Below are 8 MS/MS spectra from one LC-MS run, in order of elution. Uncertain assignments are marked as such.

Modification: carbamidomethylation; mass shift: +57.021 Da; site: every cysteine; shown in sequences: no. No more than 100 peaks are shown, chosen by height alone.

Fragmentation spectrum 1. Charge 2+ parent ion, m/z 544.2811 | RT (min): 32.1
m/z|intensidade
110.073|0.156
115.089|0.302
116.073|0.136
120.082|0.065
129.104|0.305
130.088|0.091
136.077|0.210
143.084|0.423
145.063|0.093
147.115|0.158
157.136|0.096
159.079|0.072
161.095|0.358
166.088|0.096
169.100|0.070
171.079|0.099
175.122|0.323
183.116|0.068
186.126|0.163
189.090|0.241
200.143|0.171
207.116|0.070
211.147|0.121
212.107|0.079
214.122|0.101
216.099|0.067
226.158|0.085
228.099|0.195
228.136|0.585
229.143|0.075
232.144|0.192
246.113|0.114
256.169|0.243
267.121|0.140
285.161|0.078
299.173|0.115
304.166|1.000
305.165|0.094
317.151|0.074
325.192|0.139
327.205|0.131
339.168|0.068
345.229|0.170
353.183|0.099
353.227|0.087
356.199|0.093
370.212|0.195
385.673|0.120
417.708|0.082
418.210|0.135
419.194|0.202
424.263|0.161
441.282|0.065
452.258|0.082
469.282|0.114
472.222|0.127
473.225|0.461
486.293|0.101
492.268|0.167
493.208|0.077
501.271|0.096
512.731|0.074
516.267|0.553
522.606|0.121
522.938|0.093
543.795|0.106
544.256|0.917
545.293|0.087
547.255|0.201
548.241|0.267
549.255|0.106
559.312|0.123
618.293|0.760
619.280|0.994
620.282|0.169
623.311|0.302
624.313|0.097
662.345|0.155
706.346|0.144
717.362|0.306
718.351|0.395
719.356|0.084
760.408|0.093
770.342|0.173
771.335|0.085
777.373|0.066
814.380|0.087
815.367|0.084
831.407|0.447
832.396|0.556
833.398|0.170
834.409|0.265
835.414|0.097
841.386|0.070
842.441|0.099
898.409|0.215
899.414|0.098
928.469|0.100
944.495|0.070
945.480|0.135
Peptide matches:
1. AALNVAEN[Deamidated]ER [98%]
Elemental formula: C44H74N14O18
Calculated monoisotopic mass: 1086.5306 Da
Precursor mass error: +15.7 ppm
Order not shown by the fragments: none
Peak annotations:
m/z 304.166: y2
m/z 619.280: y5
m/z 832.396: y7
m/z 143.084: b2
m/z 718.351: y6
m/z 175.122: y1
m/z 115.089: a2
m/z 548.241: y4
m/z 256.169: b3
m/z 419.194: y3
m/z 370.212: b4
m/z 833.398: y7 isotope
m/z 620.282: y5 isotope
m/z 945.480: y8
m/z 469.282: b5
m/z 353.183: b4-NH3
m/z 814.380: y7-H2O
m/z 815.367: y7-NH3
m/z 719.356: y6 isotope
m/z 452.258: b5-NH3
m/z 285.161: internal NVA

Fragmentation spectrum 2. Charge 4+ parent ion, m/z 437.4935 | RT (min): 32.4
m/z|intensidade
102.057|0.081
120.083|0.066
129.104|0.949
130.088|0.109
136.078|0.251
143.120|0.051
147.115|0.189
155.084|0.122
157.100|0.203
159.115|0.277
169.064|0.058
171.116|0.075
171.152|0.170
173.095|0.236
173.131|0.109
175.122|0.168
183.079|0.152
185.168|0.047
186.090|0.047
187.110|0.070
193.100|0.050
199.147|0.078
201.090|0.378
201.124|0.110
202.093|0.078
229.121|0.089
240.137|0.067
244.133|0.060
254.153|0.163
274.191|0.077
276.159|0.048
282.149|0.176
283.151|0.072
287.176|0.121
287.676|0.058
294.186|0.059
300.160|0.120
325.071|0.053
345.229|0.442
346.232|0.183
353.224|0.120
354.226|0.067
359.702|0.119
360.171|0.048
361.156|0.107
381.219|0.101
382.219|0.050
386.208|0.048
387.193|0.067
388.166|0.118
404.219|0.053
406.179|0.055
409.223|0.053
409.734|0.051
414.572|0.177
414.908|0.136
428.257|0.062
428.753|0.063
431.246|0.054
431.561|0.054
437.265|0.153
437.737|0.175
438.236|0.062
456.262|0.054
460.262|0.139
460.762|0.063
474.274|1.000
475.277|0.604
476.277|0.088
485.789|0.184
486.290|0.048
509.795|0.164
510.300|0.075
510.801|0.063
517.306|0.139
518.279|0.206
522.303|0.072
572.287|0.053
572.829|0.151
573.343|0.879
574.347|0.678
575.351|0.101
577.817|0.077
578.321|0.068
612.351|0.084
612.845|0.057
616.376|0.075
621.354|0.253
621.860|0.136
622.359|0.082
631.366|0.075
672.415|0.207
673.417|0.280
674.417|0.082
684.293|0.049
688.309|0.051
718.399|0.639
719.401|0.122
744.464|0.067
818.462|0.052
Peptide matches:
1. QGGYVPTIRPGKDTEK with an M+1 precursor [90%]
Elemental formula: C76H124N22O25
Calculated monoisotopic mass: 1744.9108 Da
Protein: Protein translocase subunit SecY (secY, A0A1D2JVC3)
Order not shown by the fragments: Q1-G2, G3-Y4, I8-T14
Peak annotations:
m/z 129.104: y1-H2O
m/z 621.354: y11++
m/z 136.078: immonium Y
m/z 147.115: y1
m/z 414.572: y11+++
m/z 572.829: y10++
m/z 621.860: y11++ isotope
m/z 414.908: y11+++ isotope
m/z 388.166: b4-H2O
m/z 130.088: y1-NH3
m/z 612.351: y11-H2O++
m/z 622.359: y11++ 2nd isotope
m/z 102.057: immonium E
m/z 522.303: y9++
m/z 169.064: b2-NH3
m/z 612.845: y11-NH3++
m/z 406.179: b4
m/z 276.159: y2
m/z 186.090: b2

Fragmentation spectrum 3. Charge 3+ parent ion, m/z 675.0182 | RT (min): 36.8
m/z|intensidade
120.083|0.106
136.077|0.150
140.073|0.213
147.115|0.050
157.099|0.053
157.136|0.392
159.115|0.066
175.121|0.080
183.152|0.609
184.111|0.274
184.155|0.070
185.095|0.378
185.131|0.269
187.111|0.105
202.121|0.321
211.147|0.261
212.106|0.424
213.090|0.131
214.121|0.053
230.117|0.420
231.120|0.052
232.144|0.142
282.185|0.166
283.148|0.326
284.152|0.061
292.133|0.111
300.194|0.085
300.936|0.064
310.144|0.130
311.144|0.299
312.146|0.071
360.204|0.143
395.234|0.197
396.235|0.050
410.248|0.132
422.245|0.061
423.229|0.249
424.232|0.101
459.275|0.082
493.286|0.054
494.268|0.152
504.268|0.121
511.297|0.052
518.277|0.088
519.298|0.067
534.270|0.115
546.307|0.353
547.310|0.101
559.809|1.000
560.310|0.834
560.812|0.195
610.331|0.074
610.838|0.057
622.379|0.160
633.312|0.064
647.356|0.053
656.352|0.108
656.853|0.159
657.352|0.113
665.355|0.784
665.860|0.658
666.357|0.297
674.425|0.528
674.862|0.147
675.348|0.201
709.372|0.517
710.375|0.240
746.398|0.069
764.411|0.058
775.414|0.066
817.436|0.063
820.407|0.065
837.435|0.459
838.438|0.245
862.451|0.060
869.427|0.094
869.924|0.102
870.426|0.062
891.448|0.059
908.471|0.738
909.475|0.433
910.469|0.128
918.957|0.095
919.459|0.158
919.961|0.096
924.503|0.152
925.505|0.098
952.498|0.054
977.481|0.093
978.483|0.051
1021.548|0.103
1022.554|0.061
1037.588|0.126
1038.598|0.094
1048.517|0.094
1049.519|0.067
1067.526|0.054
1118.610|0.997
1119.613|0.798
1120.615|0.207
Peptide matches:
1. AIVNENANKDSTVFNTQR with an M+2 precursor [90%]
Elemental formula: C84H137N27O31
Calculated monoisotopic mass: 2019.9974 Da
Protein: Anaerobic ribonucleoside-triphosphate reductase (nrdD, A0A291BWD3)
Order not shown by the fragments: A1-I2, N4-K9, S11-T12, V13-F14, N15-Q17
Peak annotations:
m/z 157.136: a2
m/z 185.131: b2
m/z 919.459: y16++ isotope
m/z 534.270: y9++
m/z 120.083: immonium F
m/z 869.924: y15++ isotope
m/z 919.961: y16++ 2nd isotope
m/z 918.957: y16++
m/z 869.427: y15++
m/z 518.277: y4
m/z 175.121: y1
m/z 746.398: y6-H2O
m/z 870.426: y15++ 2nd isotope
m/z 764.411: y6
m/z 1067.526: y9
m/z 952.498: y8

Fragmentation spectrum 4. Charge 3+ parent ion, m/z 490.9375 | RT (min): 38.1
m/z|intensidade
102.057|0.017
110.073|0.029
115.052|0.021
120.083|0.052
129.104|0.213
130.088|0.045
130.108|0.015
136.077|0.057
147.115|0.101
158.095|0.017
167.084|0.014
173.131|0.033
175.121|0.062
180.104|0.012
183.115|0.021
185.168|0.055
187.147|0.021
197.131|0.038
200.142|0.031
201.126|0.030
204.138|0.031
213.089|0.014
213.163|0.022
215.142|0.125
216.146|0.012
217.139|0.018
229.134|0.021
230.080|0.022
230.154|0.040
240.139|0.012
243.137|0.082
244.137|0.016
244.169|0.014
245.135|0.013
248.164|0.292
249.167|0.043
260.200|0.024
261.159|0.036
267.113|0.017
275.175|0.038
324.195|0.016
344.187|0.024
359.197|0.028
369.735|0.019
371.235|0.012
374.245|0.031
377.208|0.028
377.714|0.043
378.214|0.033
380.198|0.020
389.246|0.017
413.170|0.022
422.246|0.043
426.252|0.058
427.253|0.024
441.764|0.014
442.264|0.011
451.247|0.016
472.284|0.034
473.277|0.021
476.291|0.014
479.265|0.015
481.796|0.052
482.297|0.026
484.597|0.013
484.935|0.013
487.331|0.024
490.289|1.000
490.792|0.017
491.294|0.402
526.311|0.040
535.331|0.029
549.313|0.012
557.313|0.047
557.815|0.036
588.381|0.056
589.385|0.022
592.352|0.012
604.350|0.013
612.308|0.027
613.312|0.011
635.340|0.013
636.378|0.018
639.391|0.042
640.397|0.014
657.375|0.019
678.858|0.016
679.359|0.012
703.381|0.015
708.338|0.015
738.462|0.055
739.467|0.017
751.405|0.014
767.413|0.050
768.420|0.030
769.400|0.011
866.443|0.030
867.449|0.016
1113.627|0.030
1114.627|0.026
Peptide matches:
1. NNEPKH[Oxidation]FTNLIK [25%]
2. NNEP[Oxidation]KHFTNLIK [10%]
Positional isomers that this scan does not fully resolve.
Peak annotations, taking the likeliest candidate:
m/z 129.104: y1-H2O
m/z 147.115: y1
m/z 588.381: y5
m/z 120.083: immonium F
m/z 130.088: y1-NH3
m/z 110.073: immonium H
m/z 260.200: y2
m/z 487.331: y4
m/z 589.385: y5 isotope
m/z 187.147: y3++
m/z 102.057: immonium E
m/z 130.108: y1-H2O isotope
m/z 244.169: y4++
m/z 484.935: precursor-H2O+++

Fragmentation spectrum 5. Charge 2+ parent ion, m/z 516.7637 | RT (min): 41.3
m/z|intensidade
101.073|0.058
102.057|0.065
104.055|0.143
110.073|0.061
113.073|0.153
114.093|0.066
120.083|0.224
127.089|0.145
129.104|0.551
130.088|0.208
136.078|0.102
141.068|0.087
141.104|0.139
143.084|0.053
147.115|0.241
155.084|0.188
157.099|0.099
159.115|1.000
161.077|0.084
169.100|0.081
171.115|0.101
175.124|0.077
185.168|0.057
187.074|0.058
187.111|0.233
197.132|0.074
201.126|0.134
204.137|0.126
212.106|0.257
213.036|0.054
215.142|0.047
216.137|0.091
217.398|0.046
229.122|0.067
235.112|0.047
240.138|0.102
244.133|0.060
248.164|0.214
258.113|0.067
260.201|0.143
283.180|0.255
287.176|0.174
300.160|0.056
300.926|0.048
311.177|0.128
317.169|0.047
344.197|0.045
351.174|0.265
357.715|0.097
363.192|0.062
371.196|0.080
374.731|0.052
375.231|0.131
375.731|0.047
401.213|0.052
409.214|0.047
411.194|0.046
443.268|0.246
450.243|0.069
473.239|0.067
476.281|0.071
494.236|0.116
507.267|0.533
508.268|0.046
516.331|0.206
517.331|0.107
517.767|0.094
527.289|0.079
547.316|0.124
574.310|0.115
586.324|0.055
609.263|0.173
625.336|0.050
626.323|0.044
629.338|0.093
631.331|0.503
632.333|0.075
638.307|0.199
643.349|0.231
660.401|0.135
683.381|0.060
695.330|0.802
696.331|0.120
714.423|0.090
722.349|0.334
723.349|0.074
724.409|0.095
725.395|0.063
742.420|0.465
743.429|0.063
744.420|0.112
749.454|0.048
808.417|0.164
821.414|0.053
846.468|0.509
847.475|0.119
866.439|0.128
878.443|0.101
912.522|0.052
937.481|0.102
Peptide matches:
1. [Delta:H(2)C(2)]-AGGVLDMDTK [85%]
Calculated monoisotopic mass: 1031.4957 Da
Precursor mass error: +16.5 ppm
Order not shown by the fragments: A1-G2
Peak annotations:
m/z 129.104: y1-H2O
m/z 722.349: y6
m/z 212.106: b3
m/z 283.180: a4
m/z 147.115: y1
m/z 248.164: y2
m/z 130.088: y1-NH3
m/z 155.084: b2
m/z 609.263: y5
m/z 127.089: a2
m/z 104.055: immonium M
m/z 311.177: b4
m/z 494.236: y4
m/z 878.443: y8
m/z 723.349: y6 isotope
m/z 363.192: y3
m/z 821.414: y7

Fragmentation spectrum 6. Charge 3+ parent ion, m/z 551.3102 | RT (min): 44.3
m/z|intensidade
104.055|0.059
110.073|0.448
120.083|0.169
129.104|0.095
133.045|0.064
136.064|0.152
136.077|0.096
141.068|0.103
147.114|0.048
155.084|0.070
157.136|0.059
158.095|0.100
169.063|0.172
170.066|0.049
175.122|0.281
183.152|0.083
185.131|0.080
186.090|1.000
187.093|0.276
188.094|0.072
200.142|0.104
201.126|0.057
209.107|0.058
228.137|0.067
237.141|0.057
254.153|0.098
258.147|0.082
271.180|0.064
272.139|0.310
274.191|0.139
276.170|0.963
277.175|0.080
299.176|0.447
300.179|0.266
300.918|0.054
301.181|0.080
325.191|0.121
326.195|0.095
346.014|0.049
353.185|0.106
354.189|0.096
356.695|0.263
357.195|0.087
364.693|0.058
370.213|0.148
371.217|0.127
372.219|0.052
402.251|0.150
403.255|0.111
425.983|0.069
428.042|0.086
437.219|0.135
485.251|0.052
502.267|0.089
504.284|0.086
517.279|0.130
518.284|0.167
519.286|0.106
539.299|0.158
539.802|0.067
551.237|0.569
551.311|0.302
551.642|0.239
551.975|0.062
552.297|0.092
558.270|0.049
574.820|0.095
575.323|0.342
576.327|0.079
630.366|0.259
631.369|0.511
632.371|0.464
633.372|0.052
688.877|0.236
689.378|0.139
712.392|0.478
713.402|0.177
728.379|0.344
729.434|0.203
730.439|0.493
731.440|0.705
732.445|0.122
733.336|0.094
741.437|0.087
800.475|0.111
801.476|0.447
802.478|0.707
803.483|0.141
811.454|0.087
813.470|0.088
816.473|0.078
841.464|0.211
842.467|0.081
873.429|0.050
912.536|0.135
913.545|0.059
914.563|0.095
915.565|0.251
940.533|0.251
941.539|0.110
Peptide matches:
1. RN[Deamidated]NATLGLVHAIDTR [85%]
2. RNN[Deamidated]ATLGLVHAIDTR [5%]
Positional isomers that this scan does not fully resolve.
Elemental formula: C69H118N24O23
Calculated monoisotopic mass: 1650.8802 Da
Precursor mass error: +17.3 ppm
Protein: Universal stress protein (BTBSAS_10282, A0A1D2JZV5)
Order not shown by the fragments: R1-N2, N3-T5, L6-G7
Peak annotations, taking the likeliest candidate:
m/z 276.170: y2
m/z 631.369: b12++
m/z 110.073: immonium H
m/z 728.379: b7
m/z 575.323: y5
m/z 272.139: b2
m/z 551.311: precursor+++
m/z 175.122: y1
m/z 356.695: y6++
m/z 940.533: b9
m/z 551.642: precursor+++ isotope
m/z 688.877: b13++
m/z 841.464: b8
m/z 539.299: b10++
m/z 689.378: b13++ isotope
m/z 437.219: internal HAID
m/z 912.536: a9
m/z 941.539: b9 isotope
m/z 158.095: y1-NH3
m/z 574.820: b11++
m/z 813.470: a8
m/z 811.454: y7
m/z 357.195: y6++ isotope
m/z 504.284: y4
m/z 842.467: b8 isotope
m/z 277.175: y2 isotope
m/z 576.327: y5 isotope
m/z 539.802: b10++ isotope
m/z 551.975: precursor+++ 2nd isotope
m/z 913.545: a9 isotope
m/z 364.693: b7++
m/z 558.270: b5

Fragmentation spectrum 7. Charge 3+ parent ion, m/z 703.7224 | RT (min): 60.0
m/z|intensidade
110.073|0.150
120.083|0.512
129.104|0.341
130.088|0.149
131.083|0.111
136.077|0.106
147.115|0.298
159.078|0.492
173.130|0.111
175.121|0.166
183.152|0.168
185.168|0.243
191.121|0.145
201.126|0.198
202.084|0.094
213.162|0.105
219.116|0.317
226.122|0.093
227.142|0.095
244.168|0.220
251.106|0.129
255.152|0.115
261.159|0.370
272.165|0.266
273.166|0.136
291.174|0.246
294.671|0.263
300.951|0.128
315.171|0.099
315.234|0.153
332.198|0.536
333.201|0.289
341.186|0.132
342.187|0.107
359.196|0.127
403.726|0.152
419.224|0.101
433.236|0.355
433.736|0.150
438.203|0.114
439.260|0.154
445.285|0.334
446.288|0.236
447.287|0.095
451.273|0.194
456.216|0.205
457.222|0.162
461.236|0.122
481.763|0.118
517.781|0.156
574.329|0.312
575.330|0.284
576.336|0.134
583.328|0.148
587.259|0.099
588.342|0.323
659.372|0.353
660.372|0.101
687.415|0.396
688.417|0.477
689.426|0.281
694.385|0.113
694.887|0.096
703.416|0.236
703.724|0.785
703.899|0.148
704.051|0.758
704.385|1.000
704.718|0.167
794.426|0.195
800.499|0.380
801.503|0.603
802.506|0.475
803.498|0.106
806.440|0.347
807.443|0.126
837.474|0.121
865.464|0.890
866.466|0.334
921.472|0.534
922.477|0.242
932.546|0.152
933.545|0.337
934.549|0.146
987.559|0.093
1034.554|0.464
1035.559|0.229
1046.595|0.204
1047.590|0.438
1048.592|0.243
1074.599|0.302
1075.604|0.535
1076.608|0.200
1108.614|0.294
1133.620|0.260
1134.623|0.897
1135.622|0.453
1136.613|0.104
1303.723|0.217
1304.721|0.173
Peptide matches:
1. ELT[Dehydrated]TRPNAPILDFAHYLR [40%]
2. ELTT[Dehydrated]RPNAPILDFAHYLR [40%]
Positional isomers that this scan does not fully resolve.
Protein: Pyruvate formate-lyase-activating enzyme (pflA, A0A1D2L398)
Peak annotations, taking the likeliest candidate:
m/z 865.464: b8
m/z 703.724: precursor+++
m/z 1075.604: b10
m/z 921.472: y7
m/z 120.083: immonium F
m/z 1034.554: y8
m/z 433.236: b8++
m/z 659.372: y5
m/z 806.440: y6
m/z 866.466: b8 isotope
m/z 588.342: y4
m/z 574.329: y9++
m/z 294.671: y4++
m/z 922.477: y7 isotope
m/z 1035.559: y8 isotope
m/z 1303.723: b12
m/z 1076.608: b10 isotope
m/z 794.426: b7
m/z 451.273: y3
m/z 1304.721: b12 isotope
m/z 175.121: y1
m/z 517.781: y8++
m/z 439.260: internal PILD
m/z 403.726: y6++
m/z 110.073: immonium H
m/z 433.736: b8++ isotope
m/z 583.328: b5
m/z 807.443: y6 isotope
m/z 461.236: y7++
m/z 837.474: a8
m/z 481.763: b9++
m/z 136.077: immonium Y
m/z 660.372: y5 isotope

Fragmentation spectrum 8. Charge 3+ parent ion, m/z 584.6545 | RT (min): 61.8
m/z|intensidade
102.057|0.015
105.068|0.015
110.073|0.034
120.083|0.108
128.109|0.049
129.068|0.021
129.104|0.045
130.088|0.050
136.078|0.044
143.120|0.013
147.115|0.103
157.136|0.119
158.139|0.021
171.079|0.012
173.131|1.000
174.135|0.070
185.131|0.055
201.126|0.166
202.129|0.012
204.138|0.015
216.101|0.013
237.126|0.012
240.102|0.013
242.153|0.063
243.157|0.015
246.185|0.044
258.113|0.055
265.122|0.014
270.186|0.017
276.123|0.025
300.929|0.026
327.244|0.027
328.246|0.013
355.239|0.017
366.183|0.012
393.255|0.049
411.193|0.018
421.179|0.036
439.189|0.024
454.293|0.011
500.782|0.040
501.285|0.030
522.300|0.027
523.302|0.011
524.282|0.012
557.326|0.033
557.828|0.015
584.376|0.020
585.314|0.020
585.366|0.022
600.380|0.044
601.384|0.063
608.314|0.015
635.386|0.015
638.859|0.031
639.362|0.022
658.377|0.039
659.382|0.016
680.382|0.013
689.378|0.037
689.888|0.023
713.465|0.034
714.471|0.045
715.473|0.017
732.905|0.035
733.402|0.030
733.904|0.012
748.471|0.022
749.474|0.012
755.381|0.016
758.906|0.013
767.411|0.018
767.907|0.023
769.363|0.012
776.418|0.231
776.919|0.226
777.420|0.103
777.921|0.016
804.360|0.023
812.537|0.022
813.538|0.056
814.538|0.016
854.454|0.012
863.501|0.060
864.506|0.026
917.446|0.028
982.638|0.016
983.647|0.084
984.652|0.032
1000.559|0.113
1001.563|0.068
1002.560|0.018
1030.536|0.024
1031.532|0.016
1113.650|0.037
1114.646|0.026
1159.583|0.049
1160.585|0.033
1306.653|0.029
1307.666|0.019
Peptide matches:
1. SISSTYLHDLIEFVK [99%]
Elemental formula: C81H126N18O25
Calculated monoisotopic mass: 1750.9142 Da
Precursor mass error: +15.7 ppm
Protein: Glucose-6-phosphate isomerase (pgi, A0A1D2LA04)
Termini: one end was not made by the enzyme
Order not shown by the fragments: S1-I2
Peak annotations:
m/z 173.131: a2
m/z 776.418: y13++
m/z 776.919: y13++ isotope
m/z 201.126: b2
m/z 1000.559: y8
m/z 120.083: immonium F
m/z 777.420: y13++ 2nd isotope
m/z 147.115: y1
m/z 174.135: a2 isotope
m/z 1001.563: y8 isotope
m/z 863.501: y7
m/z 258.113: internal SST-H2O
m/z 130.088: y1-NH3
m/z 393.255: y3
m/z 129.104: y1-H2O
m/z 136.078: immonium Y
m/z 246.185: y2
m/z 500.782: y8++
m/z 1113.650: y9
m/z 689.378: y11++
m/z 732.905: y12++
m/z 110.073: immonium H
m/z 557.326: y9++
m/z 638.859: y10++
m/z 733.402: y12++ isotope
m/z 501.285: y8++ isotope
m/z 522.300: y4
m/z 864.506: y7 isotope
m/z 1114.646: y9 isotope
m/z 276.123: internal SST
m/z 439.189: internal SSTY
m/z 767.907: y13-NH3++
m/z 639.362: y10++ isotope
m/z 748.471: y6
m/z 767.411: y13-H2O++
m/z 1002.560: y8 2nd isotope
m/z 777.921: y13++ 3rd isotope
m/z 635.386: y5
m/z 557.828: y9++ isotope
m/z 102.057: immonium E
m/z 265.122: internal TY
m/z 680.382: y11-H2O++
m/z 733.904: y12++ 2nd isotope
m/z 237.126: internal TY-CO
m/z 366.183: internal LHD
m/z 202.129: b2 isotope
m/z 749.474: y6 isotope
m/z 523.302: y4 isotope

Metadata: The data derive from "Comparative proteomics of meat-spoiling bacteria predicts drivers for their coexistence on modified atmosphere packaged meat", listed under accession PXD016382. Sample details: material: bacterial cells; medium: meat simulation medium; time: exponential growth phase. Proteolysis was carried out with trypsin. For these measurements the instrument was Q Exactive HF-X and fragmentation was done by HCD.